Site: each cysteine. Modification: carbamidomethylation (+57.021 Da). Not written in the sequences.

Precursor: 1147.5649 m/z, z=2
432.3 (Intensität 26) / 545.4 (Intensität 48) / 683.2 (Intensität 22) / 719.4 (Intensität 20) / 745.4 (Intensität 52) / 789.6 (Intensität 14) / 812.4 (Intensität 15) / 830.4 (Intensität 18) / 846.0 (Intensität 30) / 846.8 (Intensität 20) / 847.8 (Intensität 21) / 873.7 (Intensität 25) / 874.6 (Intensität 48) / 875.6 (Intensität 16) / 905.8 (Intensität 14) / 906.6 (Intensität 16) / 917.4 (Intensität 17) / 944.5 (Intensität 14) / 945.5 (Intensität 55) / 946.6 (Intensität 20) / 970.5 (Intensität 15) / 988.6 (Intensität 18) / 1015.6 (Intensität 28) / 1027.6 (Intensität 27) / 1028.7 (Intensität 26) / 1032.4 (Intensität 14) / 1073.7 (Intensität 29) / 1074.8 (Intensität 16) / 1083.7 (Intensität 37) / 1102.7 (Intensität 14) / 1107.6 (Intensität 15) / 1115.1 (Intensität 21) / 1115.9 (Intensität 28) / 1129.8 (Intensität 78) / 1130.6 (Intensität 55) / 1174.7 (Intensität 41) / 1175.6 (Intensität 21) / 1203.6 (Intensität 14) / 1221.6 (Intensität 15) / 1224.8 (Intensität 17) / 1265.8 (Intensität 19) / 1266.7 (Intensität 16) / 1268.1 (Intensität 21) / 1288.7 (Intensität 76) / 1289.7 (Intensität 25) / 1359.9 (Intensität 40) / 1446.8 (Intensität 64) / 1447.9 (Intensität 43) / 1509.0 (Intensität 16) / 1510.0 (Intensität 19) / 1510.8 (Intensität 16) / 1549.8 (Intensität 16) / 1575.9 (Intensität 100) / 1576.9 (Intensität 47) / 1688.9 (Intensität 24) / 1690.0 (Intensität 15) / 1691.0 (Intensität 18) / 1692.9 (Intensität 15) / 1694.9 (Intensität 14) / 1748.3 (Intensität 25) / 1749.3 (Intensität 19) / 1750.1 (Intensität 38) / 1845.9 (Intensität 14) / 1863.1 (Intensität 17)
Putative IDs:
1. TQSTSTIESANTQAESIIADAR	99%
PTMs: none
Calculated monoisotopic mass: 2293.1034 Da
Mass error: +5.2 ppm
Matched intensity: 56%
Taxon: Cutibacterium granulosum
Ions assigned: y4+ (432.3), y5+ (545.4), b7+ (719.4), y7+ (745.4), b8-H2O+ (830.4), y8+ (874.6), y8+ iso1 (875.6), y9+ (945.5), y9+ iso1 (946.6), b10-H2O+ (988.6), y10+ (1073.7), y10+ iso1 (1074.8), y11+ (1174.7), y11+ iso1 (1175.6), b12-H2O+ (1203.6), b12+ (1221.6), y12+ (1288.7), y12+ iso1 (1289.7), y13+ (1359.9), y14+ (1446.8), y14+ iso1 (1447.9), b15+ (1549.8), y15+ (1575.9), y15+ iso1 (1576.9), y16+ (1688.9), y16+ iso1 (1690.0), b17+ (1750.1), b18-NH3+ (1845.9), b18+ (1863.1)

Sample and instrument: Biological source: Cutibacterium granulosum DSM 20700. Protein cleavage by trypsin. The instrument was Orbitrap Fusion Lumos, and the fragmentation method was CID. Fragment m/z values are accurate only to about 0.5.